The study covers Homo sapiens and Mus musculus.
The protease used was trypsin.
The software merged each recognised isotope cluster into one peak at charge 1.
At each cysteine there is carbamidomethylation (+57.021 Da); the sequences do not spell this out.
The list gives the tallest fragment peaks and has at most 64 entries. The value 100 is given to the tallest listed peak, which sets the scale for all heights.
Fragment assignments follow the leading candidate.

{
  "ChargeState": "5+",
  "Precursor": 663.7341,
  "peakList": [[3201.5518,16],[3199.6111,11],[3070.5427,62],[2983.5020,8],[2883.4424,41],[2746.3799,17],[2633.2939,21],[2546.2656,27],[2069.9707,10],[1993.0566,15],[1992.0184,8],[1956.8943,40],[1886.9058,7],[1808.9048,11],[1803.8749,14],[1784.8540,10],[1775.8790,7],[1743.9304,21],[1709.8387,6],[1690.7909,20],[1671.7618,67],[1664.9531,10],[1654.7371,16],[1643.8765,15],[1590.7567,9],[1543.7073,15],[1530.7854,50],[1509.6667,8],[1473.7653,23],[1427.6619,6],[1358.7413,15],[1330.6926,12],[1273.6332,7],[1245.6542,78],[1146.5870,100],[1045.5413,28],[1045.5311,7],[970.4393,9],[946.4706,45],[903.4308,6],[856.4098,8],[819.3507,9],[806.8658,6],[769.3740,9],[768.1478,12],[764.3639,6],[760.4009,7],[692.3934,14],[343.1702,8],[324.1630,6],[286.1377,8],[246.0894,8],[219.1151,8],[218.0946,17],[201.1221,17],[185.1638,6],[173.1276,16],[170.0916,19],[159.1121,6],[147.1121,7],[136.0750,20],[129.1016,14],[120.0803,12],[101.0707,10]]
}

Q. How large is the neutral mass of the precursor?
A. The neutral mass is 3313.634 Da, from (m/z − 1.00728) × 5.

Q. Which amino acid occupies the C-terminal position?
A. Lysine, K.

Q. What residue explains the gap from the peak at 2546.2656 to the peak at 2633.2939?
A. The spacing of 87.0283 matches serine (S), whose residue mass is 87.0320.

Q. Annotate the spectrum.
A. 101.0707 is Q immonium, 120.0803 is F immonium, 129.1016 is y1-H2O, 147.1121 is y1, 173.1276 is internal-LS-CO, 201.1221 is internal-LS, 218.0946 is a2, 246.0894 is b2, 286.1377 is internal-IGD, 324.1630 is internal-SVH, 946.4706 is y8, 970.4393 is b17-NH3²⁺, 1045.5413 is y9, 1146.5870 is y10, 1245.6542 is y11, 1273.6332 is y22²⁺, 1358.7413 is y12, 1427.6619 is b25-NH3²⁺, 1473.7653 is y13, 1530.7854 is y14, 1543.7073 is b13, 1643.8765 is y15, 1654.7371 is b14-NH3, 1671.7618 is b14, 1784.8540 is b15, 1956.8943 is b17, 2069.9707 is b18, 2546.2656 is y22, 2633.2939 is y23, 2746.3799 is y24, 2883.4424 is y25

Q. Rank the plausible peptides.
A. NMSVHLSPCFRDVQIGDIVTVGECRPLSK
How sure: 0.99
Close rivals: none close

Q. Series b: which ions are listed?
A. b2, b13, b14, b15, b17 and b18.